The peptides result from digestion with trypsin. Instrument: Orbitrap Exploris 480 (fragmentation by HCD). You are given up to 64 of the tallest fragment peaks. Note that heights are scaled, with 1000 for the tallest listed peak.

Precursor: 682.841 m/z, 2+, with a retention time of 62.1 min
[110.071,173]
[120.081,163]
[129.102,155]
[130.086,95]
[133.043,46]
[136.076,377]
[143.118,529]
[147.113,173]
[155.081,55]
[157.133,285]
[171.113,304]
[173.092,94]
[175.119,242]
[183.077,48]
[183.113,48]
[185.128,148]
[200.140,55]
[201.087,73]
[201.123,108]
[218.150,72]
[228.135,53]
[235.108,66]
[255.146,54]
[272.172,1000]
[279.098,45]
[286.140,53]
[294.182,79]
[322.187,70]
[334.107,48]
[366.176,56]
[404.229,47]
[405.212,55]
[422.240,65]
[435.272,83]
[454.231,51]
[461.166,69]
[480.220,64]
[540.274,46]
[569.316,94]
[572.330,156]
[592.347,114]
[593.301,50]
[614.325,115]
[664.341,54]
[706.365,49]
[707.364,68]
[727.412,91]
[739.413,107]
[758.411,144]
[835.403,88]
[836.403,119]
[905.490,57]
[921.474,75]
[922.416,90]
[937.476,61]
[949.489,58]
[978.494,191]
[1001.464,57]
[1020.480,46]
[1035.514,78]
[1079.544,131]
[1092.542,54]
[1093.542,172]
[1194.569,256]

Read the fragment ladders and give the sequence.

Since the precursor at m/z 682.841 has charge 2+, its neutral mass is 1363.667 Da.

From the C-terminus, the y series, with water plus one proton (19.018) as its origin:
y1 175.119: +156.101 = R
y2 322.187: +147.068 = F
y3 435.272: +113.085 = L/I
y4 572.330: +137.058 = H
y5 758.411: +186.081 = W
y6 921.474: +163.063 = Y
y7 978.494: +57.020 = G
y8 1079.544: +101.050 = T
y9 1194.569: +115.025 = D
From the last y ion up to MH+: 170.11 = possibly A + V, or G + L/I

b ladder, starting at 1.007 for a proton, read from the N-terminus:
b2 171.113: +170.106 = possibly A + V, or G + L/I
b3 286.140: +115.027 = D

The steps fix [gap 170.106]DTGYWHLFR, where a mass stands for residues that they leave open. Leu and Ile weigh the same, so both are written L.

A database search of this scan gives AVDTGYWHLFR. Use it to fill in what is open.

170.106 = AV (calculated 170.106)
Whole peptide: calculated 1363.667 Da, measured 1363.667.

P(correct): 99%
Peaks accounted for: 110.071: imm(H), 120.081: imm(F), 136.076: imm(Y), 143.118: a2, 171.113: b2, 175.119: y1, 286.140: b3, 322.187: y2, 435.272: y3, 540.274: y8++, 572.330: y4, 758.411: y5, 921.474: y6, 978.494: y7, 1079.544: y8, 1194.569: y9